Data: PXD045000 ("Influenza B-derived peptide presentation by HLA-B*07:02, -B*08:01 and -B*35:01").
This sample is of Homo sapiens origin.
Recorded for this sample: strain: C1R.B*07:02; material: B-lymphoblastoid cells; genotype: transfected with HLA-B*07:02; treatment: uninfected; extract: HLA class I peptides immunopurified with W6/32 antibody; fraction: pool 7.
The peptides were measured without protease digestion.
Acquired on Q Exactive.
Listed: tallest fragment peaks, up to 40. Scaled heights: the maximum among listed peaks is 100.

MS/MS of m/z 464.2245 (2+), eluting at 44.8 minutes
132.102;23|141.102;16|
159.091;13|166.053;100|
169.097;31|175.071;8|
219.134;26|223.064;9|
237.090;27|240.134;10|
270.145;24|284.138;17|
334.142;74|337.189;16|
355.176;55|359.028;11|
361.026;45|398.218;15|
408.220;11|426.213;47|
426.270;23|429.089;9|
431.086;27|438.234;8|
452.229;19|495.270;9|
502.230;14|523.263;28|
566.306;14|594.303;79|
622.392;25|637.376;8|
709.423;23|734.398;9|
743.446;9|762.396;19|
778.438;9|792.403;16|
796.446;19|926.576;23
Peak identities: a2 141.102, immonium W 159.091, y1 166.053, b2 169.097, y2 237.090, int(APA) 240.134, y3-CH4SO 270.145, int(PW) 284.138, y3 334.142, int(APAP) 337.189, b3 355.176, a4 398.218, b4 426.213, y5-CH4SO 438.234, int(PWAP) 452.229, a5 495.270, y5 502.230, b5 523.263, a6 566.306, b6 594.303, a8 734.398, b8 762.396, y8-CH4SO 792.403
Likeliest peptide: APWAPAPAM(+15.99)
Confidence: almost certain
PTMs: oxidation on M9 | Explained intensity: 68% | Bond coverage: 7 of 8 | From protein: Zinc finger protein 74 (ZNF74, Q16587) | Protein positions: 162-170 | Organism: Homo sapiens | Observed mass: 926.434 Da | Stretches of unproven order: A1-P2